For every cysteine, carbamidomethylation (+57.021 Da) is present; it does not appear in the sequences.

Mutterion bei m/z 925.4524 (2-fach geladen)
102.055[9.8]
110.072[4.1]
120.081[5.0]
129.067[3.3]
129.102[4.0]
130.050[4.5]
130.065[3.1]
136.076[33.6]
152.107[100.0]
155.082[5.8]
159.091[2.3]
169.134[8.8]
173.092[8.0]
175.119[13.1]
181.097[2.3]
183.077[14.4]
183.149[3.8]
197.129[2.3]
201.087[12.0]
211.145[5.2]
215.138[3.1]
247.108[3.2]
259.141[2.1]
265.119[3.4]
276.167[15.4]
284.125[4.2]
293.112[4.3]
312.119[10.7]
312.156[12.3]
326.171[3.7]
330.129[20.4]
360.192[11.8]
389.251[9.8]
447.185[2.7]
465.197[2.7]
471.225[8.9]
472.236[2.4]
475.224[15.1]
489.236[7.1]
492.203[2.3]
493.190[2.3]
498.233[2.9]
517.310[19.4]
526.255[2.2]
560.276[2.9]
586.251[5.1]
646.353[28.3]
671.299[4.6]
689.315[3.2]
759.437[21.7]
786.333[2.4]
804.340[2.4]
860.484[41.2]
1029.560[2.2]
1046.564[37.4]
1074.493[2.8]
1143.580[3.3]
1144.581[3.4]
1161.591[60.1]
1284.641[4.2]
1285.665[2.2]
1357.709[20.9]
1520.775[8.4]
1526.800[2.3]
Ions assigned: 1161.59 y9, 860.48 y7, 1046.56 y8, 136.08 immonium Y, 646.35 y5, 759.44 y6, 1357.71 y10, 330.13 b3, 517.31 y4, 276.17 y2, 183.08 b2-H2O, 175.12 y1, 312.16 K(cr)D internal, 201.09 b2, 360.19 YK(cr) internal, 312.12 b3-H2O, 102.06 a1, 389.25 y3, 471.23 EYK(cr)-H2O internal, 1520.78 y11, 173.09 a2, 489.24 EYK(cr) internal, 671.30 b5-H2O, 293.11 EY internal, 1144.58 y9-H2O iso1, 265.12 EY-CO internal, 1143.58 y9-H2O, 689.32 b5, 215.14 TI internal, 498.23 K(cr)DW internal, 560.28 AEYK(cr) internal, 465.20 a4, 804.34 b6, 786.33 b6-H2O, 159.09 immonium W, 197.13 TI-H2O internal, 493.19 b4, 259.14 y2-NH3
Peptide call: EAEYK(cr)DWTIEQITR - 99%
Chemical formula: C83H124N20O28
Calculated monoisotopic mass: 1848.8894 Da
Matched intensity: 70%
Cleavages seen: 12 of 13
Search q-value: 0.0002
From protein: Tryptophanase (tnaA, Q8XB34)
Position in protein: 242-255
Protein's organism: Escherichia coli
Observed mass: 1848.890 Da
Residues whose order the peaks leave open: E1-A2

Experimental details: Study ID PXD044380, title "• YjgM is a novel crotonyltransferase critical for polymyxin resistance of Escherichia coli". Taxonomy: Escherichia coli. Experimental condition: material: whole-cell protein; genotype: wild type; extract: crotonyl-lysine peptide enrichment. Digestion enzyme: trypsin. Acquisition details: instrument Q Exactive, fragmentation HCD.